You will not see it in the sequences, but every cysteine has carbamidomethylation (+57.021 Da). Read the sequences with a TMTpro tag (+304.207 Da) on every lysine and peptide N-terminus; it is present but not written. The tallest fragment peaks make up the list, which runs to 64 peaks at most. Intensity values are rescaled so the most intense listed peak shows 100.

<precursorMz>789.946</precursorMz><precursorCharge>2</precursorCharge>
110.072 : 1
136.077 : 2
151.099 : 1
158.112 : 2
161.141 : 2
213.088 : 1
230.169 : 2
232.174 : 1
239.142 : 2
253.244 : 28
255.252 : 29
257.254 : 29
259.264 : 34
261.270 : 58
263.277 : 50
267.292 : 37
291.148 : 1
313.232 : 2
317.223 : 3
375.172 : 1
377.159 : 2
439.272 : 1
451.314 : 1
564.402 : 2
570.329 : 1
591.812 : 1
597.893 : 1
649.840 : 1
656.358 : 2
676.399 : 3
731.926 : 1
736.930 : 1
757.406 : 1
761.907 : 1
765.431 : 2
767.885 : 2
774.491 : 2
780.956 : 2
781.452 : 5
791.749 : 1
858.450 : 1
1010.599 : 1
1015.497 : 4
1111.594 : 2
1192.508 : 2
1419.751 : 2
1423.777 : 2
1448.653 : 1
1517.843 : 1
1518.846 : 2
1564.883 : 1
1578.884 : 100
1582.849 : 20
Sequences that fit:
1) TYSTEELK, 0.90
PTMs: only the fixed ones; Matched intensity: 25%; Species: Cricetulus griseus; Order not fixed by the main ion series: T1-S3
Peaks accounted for: 1578.88 -> p, 1015.50 -> b6, 656.36 -> b3, 780.96 -> p-H2O^2+, 136.08 -> immonium Y, 564.40 -> y2, 757.41 -> b4, 451.31 -> y1

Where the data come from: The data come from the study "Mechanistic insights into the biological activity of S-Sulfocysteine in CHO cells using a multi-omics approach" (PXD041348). The sample derives from Cricetulus griseus. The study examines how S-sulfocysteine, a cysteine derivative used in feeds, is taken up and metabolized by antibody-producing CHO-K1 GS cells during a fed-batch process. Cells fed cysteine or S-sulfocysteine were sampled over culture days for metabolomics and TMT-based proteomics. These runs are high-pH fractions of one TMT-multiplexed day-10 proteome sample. Conditions of this sample: run type: fraction series; strain: CHO-K1 GS; material: cells; extract: tryptic peptides, high pH reversed-phase fraction; fraction: fraction 2. The protein sample was treated with trypsin for digestion. The instrument was timsTOF Pro.